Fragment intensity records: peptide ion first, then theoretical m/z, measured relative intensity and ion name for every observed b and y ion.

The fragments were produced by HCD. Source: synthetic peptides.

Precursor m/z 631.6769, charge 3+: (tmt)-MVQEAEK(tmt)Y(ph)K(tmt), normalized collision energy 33
361.211	589	b1
376.276	220	y1
460.279	340	b2
488.785	679	y3 2+
553.307	160	y4 2+
588.338	330	b3
588.825	999	y5 2+
619.305	170	y2
637.863	310	b7 2+
653.346	140	y6 2+
717.380	470	b4
759.377	120	b8 2+
766.910	500	y8 2+
788.417	130	b5

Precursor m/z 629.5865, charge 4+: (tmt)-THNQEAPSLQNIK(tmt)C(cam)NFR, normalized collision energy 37
175.119	60	y1
234.642	50	b2 2+
291.664	260	b3 2+
322.187	20	y2
331.218	70	b1
355.693	450	b4 2+
420.214	420	b5 2+
436.230	20	y3
455.733	140	b6 2+
468.277	250	b2
477.263	30	y5 2+
533.805	40	y6 2+
535.963	90	y11 3+
582.320	190	b3
590.827	100	y7 2+
596.261	30	y4
654.856	120	y8 2+
710.378	30	b4
711.398	140	y9 2+
754.914	250	y10 2+
803.440	999	y11 2+
838.959	280	y12 2+
903.480	110	y13 2+
910.458	70	b6
953.519	20	y5

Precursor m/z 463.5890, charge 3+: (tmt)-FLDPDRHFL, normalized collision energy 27
132.102	20	y1
279.170	90	y2
286.669	30	y4 2+
344.182	10	y5 2+
377.239	60	b1
392.709	999	y6 2+
416.229	10	y3
487.269	80	b6 2+
490.323	70	b2
555.798	410	b7 2+
572.330	30	y4
605.350	779	b3
629.333	80	b8 2+
687.357	40	y5
784.410	50	y6
817.429	20	b5